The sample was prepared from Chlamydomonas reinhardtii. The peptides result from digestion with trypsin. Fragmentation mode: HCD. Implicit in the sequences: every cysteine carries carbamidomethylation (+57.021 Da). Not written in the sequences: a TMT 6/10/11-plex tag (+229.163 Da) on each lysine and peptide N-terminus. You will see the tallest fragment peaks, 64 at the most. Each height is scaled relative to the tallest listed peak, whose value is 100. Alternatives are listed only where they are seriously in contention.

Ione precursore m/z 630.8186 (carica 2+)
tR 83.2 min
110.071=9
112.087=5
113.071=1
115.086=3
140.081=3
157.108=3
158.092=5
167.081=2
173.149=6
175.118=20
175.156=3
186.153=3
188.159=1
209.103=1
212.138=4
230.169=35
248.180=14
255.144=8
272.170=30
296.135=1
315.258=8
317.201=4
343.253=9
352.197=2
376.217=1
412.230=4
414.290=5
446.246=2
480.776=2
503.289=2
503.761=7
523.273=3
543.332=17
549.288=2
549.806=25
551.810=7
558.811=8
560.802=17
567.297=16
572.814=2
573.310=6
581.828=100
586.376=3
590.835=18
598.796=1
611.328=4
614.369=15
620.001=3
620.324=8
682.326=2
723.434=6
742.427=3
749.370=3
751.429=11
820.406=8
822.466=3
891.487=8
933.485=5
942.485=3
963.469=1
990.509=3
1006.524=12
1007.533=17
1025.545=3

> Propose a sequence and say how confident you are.
LAEAHAS(ph)PR
Confidence in the match: 0.99

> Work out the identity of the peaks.
110.071 imm H, 112.087 imm R-NH3, 157.108 y(1)-H2O, 158.092 y(1)-NH3, 175.118 y(1), 209.103 internal AH, 230.169 tag ion, 255.144 y(2)-NH3, 272.170 y(2), 315.258 a(1), 343.253 b(1), 376.217 b(5)++, 412.230 y(4)-H3PO4, 414.290 b(2), 446.246 b(7)-H3PO4++, 543.332 b(3), 549.288 y(5)-H3PO4, 581.828 prec-H3PO4++, 586.376 a(4), 614.369 b(4), 620.324 y(6)-H3PO4, 723.434 a(5), 749.370 y(7)-H3PO4, 751.429 b(5), 820.406 y(8)-H3PO4, 822.466 b(6), 891.487 b(7)-H3PO4